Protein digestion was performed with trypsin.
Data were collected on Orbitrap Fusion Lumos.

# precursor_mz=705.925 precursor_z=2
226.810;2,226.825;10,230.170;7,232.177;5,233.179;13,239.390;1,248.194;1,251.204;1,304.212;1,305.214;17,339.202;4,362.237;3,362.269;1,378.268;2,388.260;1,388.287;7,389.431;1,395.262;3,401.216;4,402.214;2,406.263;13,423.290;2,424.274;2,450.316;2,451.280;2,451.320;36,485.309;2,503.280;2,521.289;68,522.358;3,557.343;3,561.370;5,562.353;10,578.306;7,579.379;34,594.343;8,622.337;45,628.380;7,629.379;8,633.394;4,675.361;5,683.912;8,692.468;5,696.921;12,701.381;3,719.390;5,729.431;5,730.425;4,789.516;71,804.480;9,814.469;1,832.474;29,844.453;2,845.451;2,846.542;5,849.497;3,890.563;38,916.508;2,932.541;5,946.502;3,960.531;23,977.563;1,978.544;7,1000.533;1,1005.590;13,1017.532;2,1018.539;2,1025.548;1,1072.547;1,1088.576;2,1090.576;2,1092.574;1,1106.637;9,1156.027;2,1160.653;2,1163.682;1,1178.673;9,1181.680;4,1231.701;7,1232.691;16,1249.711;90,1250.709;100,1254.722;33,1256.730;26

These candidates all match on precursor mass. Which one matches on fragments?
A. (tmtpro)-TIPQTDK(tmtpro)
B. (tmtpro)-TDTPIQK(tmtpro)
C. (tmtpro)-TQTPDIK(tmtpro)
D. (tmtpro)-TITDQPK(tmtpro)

B ((tmtpro)-TDTPIQK(tmtpro)).

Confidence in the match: confident
Labelled peaks: 305.214 [tag ion]; 339.202 [internal PIQ]; 378.268 [a1]; 395.262 [y4(2+)]; 406.263 [b1]; 451.320 [y1]; 503.280 [b2-18]; 521.289 [b2]; 561.370 [y2-18]; 562.353 [y2-17]; 579.379 [y2]; 594.343 [a3]; 622.337 [b3]; 692.468 [y3]; 696.921 [p-18(2+)]; 701.381 [b4-18]; 719.390 [b4]; 789.516 [y4]; 804.480 [a5]; 814.469 [b5-18]; 832.474 [b5]; 890.563 [y5]; 932.541 [a6]; 960.531 [b6]; 1005.590 [y6]